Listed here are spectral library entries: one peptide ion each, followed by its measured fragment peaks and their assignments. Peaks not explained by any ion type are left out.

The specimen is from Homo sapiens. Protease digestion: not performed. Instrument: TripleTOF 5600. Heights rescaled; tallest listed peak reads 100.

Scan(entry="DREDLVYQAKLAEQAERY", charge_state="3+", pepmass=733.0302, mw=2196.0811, masses=[136.074, 516.208, 537.251, 554.277, 601.285, 700.366, 727.356, 728.366, 795.365, 866.405, 891.414, 963.517, 979.484, 1019.489, 1090.545, 1107.571, 1178.626, 1306.718], heights=[34, 27, 21, 30, 22, 35, 23, 41, 47, 75, 36, 37, 100, 31, 32, 39, 33, 20], ann=["Y immonium", "b4", "b9-NH3 2+", "y9 2+", "b10-NH3 2+", "a6", "prec-NH3 3+", "b6", "y6", "y7", "b7", "y16 2+", "y8", "b8", "b9", "y9", "y10", "y11"])
Probability: 90%

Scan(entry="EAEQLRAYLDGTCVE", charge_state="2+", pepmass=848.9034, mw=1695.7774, masses=[716.833, 727.369, 781.387, 798.418, 933.485, 943.457, 961.480, 1046.575, 1074.558, 1126.524, 1171.571, 1189.581, 1246.606, 1319.667, 1329.659, 1347.676, 1422.672, 1432.646, 1450.668], heights=[29, 34, 25, 35, 26, 26, 100, 32, 44, 28, 27, 34, 28, 37, 29, 46, 30, 35, 36], ann=["b13-H2O 2+", "b6", "b7-NH3", "b7", "a8", "b8-H2O", "b8", "a9", "b9", "y10", "b10-H2O", "b10", "b11", "a12", "b12-H2O", "b12", "a13", "b13-H2O", "b13"])
Probability: 99%

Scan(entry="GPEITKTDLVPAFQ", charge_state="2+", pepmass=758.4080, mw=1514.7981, masses=[120.083, 147.081, 277.125, 284.124, 316.163, 397.209, 429.231, 444.229, 462.232, 626.349, 842.449, 955.524, 1036.568, 1054.571, 1222.677, 1369.732], heights=[16, 22, 20, 20, 11, 18, 11, 11, 80, 16, 10, 16, 13, 100, 14, 20], ann=["F immonium", "y1", "y2-NH3", "b3", "internal PAF", "b4", "internal TDLV", "y4-H2O", "y4", "b6", "b8", "b9", "b10-H2O", "b10", "b12", "b13"])
Probability: 99%